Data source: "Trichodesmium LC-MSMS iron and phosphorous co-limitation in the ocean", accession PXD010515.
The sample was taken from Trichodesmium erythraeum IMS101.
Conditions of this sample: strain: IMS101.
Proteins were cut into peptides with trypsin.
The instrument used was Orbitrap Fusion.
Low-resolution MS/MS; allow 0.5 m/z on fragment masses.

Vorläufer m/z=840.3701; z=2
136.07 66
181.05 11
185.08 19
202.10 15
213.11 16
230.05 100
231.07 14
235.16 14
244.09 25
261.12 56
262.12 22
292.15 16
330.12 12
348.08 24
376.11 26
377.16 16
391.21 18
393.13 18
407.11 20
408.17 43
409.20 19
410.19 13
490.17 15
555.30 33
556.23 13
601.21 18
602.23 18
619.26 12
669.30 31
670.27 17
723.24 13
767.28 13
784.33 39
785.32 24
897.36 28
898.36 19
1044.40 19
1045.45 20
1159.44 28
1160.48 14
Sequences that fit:
1) DNYQDFLDNFFNK	99%
Monoisotopic mass: 1678.7264 Da | Precursor error: -0.4 ppm | From protein: Uncharacterized protein (Tery_3104, Q10ZT7) | Residues: 82-94 | Species: Trichodesmium erythraeum
Ion assignments: 136.07 imm. Y, 202.10 a(2)+, 213.11 b(2)-NH3+, 230.05 b(2)+, 244.09 y(2)-NH3+, 261.12 y(2)+, 376.11 b(3)-NH3+, 391.21 y(3)-NH3+, 393.13 b(3)+, 408.17 y(3)+, 555.30 y(4)+, 556.23 y(4)+ iso1, 619.26 b(5)-NH3+, 669.30 y(5)+, 670.27 y(5)+ iso1, 767.28 y(6)-NH3+, 784.33 y(6)+, 785.32 y(6)+ iso1, 897.36 y(7)+, 898.36 y(7)+ iso1, 1044.40 y(8)+, 1159.44 y(9)+, 1160.48 y(9)+ iso1